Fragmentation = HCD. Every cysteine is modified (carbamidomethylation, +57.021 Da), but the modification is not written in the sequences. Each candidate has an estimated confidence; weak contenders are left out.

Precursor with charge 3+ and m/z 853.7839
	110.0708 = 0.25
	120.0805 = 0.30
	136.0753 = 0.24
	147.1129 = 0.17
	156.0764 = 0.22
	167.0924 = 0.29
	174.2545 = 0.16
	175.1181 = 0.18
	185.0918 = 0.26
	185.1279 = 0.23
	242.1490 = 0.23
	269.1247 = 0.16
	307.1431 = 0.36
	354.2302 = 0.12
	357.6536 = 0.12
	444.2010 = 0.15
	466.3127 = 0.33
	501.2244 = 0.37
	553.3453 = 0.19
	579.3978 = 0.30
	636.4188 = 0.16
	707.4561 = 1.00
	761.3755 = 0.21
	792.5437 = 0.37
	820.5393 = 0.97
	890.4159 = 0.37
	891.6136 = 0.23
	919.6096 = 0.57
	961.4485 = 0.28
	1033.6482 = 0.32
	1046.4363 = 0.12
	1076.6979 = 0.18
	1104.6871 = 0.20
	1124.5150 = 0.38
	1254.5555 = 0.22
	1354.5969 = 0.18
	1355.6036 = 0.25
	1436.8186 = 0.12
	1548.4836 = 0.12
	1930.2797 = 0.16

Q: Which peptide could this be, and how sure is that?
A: {"RPLVLQLVNATTEYAEFLHCKG": 0.99}

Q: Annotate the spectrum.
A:
immonium H 110.07
immonium F 120.08
immonium Y 136.08
b3-H2O++ 175.12
int(LQ) 242.15
b6++ 354.23
b4+ 466.31
y4+ 501.22
b5+ 579.40
b6+ 707.46
y6+ 761.38
a7+ 792.54
b7+ 820.54
y7+ 890.42
a8+ 891.61
b8+ 919.61
y8+ 961.45
b9+ 1033.65
a10+ 1076.70
b10+ 1104.69
y9+ 1124.52
y11+ 1354.60
y11+ iso1 1355.60

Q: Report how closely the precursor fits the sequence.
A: m/z calculated: 853.7845. Resulting error: -0.6 ppm.

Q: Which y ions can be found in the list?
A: y4, y6, y7, y8, y9 and y11.

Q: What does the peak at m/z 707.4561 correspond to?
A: The peak at m/z 707.4561 comes from b6+, that is, the first 6 residues (RPLVLQ), charge 1+.